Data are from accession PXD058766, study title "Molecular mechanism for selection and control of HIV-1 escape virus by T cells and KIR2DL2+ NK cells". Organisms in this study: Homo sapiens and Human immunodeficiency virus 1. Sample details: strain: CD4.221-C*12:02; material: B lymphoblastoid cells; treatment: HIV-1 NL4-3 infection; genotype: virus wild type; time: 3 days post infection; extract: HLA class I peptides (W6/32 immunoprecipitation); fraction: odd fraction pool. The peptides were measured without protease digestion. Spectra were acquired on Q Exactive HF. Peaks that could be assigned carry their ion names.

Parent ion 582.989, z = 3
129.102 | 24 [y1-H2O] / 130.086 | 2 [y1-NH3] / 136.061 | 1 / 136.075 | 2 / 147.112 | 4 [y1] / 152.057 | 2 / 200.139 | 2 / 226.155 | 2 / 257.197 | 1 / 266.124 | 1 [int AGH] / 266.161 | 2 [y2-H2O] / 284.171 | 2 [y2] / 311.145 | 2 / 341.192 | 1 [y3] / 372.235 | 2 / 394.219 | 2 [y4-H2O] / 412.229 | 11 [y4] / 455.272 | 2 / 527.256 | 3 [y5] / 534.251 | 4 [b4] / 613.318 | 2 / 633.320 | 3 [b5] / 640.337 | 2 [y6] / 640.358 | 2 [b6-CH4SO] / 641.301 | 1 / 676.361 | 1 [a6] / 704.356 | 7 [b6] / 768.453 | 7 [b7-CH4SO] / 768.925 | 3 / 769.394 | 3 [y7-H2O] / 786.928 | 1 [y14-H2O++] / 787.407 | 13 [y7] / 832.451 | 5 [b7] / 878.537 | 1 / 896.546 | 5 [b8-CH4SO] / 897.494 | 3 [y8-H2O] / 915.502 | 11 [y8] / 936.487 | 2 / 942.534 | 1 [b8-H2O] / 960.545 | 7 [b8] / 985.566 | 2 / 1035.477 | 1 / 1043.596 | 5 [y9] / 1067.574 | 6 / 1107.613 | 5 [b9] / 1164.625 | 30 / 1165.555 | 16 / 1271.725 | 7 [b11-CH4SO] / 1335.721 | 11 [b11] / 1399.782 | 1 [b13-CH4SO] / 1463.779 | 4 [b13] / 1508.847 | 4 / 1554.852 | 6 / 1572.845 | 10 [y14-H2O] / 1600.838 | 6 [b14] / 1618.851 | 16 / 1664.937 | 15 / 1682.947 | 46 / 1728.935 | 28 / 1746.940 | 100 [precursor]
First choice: RVMM(ox)VAKKFLDAGHK
Confidence: 50%
Other possibilities: RVM(ox)MVAKKFLDAGHK 45%
These differ only in where the modification sits.
Protein: Protein disulfide-isomerase A3 (PDIA3, P30101)
Position in protein: 282-296
Protein's organism: Homo sapiens
Neutral mass: 1745.945 Da